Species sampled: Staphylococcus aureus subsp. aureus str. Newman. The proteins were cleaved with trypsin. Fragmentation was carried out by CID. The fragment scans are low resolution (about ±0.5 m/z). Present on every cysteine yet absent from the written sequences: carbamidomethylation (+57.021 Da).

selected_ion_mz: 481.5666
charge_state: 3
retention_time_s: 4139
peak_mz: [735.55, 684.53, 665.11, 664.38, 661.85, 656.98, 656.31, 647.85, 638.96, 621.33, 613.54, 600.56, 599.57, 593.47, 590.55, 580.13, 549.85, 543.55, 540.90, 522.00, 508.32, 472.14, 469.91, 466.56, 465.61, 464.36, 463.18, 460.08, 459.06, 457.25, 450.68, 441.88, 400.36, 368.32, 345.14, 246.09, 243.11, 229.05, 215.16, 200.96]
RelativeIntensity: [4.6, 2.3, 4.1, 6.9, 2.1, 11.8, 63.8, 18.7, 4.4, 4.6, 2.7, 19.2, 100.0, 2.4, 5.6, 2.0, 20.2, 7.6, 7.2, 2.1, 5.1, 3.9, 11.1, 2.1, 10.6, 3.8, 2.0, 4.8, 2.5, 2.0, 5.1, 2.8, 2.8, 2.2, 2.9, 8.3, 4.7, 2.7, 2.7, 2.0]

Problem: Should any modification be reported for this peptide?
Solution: Yes, list a heavy SILAC label on K12.

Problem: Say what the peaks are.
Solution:
m/z 508.32: y4+
m/z 621.33: y5+ +L
m/z 368.32: y6++ +N
m/z 441.88: y7++ +F
m/z 549.85: y9++ +ES
m/z 599.57: y10++ +V
m/z 656.31: y11++ +N
m/z 246.09: b2+ +MN
m/z 345.14: b3+ +V
m/z 229.05: b2-NH3+

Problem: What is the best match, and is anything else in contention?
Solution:
1) MNVESFNLDHTK(+8.01) | 99%

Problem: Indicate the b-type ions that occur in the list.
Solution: b2 and b3.

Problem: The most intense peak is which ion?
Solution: That peak, m/z 599.57, is y10++: the last 10 residues (VESFNLDHTK), charge 2+.